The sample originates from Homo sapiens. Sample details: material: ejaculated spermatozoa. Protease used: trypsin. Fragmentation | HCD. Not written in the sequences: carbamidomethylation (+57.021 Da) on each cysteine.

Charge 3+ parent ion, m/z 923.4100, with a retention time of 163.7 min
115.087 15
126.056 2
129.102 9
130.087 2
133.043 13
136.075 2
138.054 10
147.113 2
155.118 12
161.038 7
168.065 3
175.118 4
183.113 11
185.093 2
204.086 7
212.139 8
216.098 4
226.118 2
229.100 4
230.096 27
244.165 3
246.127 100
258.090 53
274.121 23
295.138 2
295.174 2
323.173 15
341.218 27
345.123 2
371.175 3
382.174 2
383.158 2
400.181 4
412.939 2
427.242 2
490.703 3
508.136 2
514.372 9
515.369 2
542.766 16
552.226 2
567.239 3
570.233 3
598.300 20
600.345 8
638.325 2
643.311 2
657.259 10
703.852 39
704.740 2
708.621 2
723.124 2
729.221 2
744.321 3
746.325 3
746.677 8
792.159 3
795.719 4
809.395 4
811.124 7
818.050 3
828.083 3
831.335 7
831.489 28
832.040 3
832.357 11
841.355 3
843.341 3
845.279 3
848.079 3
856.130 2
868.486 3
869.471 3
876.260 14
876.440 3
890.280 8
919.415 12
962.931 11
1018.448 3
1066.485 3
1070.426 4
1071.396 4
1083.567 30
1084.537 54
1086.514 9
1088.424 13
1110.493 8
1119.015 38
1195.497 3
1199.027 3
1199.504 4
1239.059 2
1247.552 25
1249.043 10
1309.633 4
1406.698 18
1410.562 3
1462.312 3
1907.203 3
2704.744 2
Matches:
* CLPCPSQSPSSCPPQPCTKPCPPK as its M+1 isotope [fairly high, 90%]
Modified residues: only the fixed ones
Chemical formula: C114H183N33O37S5
Monoisotopic mass: 2766.2056 Da
Matched intensity: 60%
Neutral mass: 2767.208 Da (M+1 peak)
Order not shown by the fragments: C1-L2, P5-Q7, P9-C12, P14-Q15, P16-K19, P20-C21
Fragment matches: 147.113 y1 +K | 244.165 y2 +P | 341.218 y3 +P | 598.300 y5 +PC | 1084.537 y9 | 542.766 y9++ | 1309.633 y11 +PQ | 1406.698 y12 +P | 703.852 y12++ | 919.415 y16++ | 962.931 y17++ +S | 1119.015 y20++ +PSQ | 1199.027 y21++ +C | 1247.552 y22++ +P | 832.040 y22+++ | 274.121 b2 +CL | 371.175 b3 +P | 843.341 b7 | 129.102 y1-H2O | 130.087 y1-NH3 | 1018.448 y18-NH3++ | 1110.493 y20-NH3++ | 1239.059 y22-NH3++ | 133.043 a1 | 246.127 a2 | 185.093 internal PS | 216.098 internal SQ | 226.118 internal PQ | 230.096 internal PC-CO | 258.090 internal PC | 323.173 internal PPQ | 345.123 internal CPS | 400.181 internal PSQS | 570.233 internal PCPSQ | 744.321 internal PCTKPC